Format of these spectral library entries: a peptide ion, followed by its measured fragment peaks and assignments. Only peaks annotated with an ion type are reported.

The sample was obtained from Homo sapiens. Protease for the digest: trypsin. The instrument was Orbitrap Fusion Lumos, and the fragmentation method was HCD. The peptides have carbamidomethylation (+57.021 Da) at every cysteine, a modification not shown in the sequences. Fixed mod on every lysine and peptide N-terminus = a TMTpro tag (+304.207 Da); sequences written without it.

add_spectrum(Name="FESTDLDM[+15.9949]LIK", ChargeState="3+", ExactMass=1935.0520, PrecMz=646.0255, productMz=[120.081, 199.071, 201.123, 217.082, 229.118, 263.070, 305.214, 344.145, 376.154, 451.320, 452.283, 564.404, 581.326, 650.347, 668.358, 677.488, 751.394, 760.527, 769.405, 866.422, 884.432, 997.516, 1094.532, 1112.543, 1259.578, 1260.580], y=[12, 4, 5, 3, 6, 16, 6, 5, 9, 100, 10, 65, 21, 4, 13, 15, 5, 3, 11, 5, 60, 10, 4, 23, 6, 6], annotation=["imm. F", "ES-H2O internal", "DL-CO internal", "ES internal", "DL internal", "DM[+15.9949] internal", "whole tag", "DLD internal", "LDM[+15.9949] internal", "y1+", "b1+", "y2+", "b2+", "b3-H2O+", "b3+", "y3+", "b4-H2O+", "y4-CH4SO+", "b4+", "b5-H2O+", "b5+", "b6+", "b7-H2O+", "b7+", "b8+", "b8+ isotope"])
Confidence: confident, 99%